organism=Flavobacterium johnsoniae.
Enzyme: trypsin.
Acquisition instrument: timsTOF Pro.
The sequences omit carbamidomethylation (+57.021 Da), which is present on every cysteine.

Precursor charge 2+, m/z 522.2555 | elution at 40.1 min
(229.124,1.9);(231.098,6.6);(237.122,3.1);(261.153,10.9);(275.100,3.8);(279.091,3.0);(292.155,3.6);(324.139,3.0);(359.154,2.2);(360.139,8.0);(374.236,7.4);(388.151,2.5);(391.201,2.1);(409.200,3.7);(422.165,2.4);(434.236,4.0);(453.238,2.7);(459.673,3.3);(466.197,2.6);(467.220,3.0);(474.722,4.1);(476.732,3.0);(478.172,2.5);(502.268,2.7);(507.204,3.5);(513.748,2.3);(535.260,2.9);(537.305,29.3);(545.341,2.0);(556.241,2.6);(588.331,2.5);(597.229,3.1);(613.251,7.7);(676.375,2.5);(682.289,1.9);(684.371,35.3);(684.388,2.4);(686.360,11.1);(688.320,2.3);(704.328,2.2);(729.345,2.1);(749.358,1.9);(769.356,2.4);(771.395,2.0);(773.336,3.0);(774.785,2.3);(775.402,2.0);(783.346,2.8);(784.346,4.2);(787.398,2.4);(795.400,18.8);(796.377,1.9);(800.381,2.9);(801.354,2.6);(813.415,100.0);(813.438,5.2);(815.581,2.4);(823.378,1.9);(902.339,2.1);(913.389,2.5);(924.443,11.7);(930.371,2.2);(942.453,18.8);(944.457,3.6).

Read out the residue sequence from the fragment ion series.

Precursor (2+) at m/z 522.2555: neutral mass 1042.496 Da.

y series, read from the C-terminus, starting from water plus a proton (19.018):
y? 261.153: +242.135 = a gap that may be E + L/I, or K + N (this step gives no order)
y? 374.236: +113.083 = L/I
y? 537.305: +163.069 = Y
y? 684.371: +147.066 = F
y? 813.415: +129.044 = a mass that would fit E
y? 942.453: +129.038 = E
Between the last y ion and the whole peptide (MH+): 101.05 = T

b ions, from the N-terminus, starting at a proton (1.007):
b2 231.098: +230.091 = a gap that may be E + T, or M + V (this step gives no order)
b3 360.139: +129.041 = a mass that would fit E
b4 507.204: +147.065 = F
b6 783.346: +276.142 = a gap that may be L/I + Y (this step gives no order)
From the end of the b ladder to the whole peptide (MH+, less water): 242.15 = a gap that may be K + N (this step gives no order)

Partial sequence: TE[gap 129.041]FYL[gap 242.135]. I and L are not distinguished.

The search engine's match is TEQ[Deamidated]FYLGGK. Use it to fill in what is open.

- Q[Deamidated]: calculated 129.043, observed 129.041
- GGK: calculated 242.138, observed 242.135
Peptide mass: 1042.497 Da (calculated).

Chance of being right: 0.99
Labelled peaks: b2 231.098, y3 261.153, b3 360.139, y4 374.236, b4 507.204, parent-NH3++ 513.748, y5 537.305, y6 684.371, b6 783.346, y7-NH3 796.377, y7 813.415, y8-H2O 924.443, y8 942.453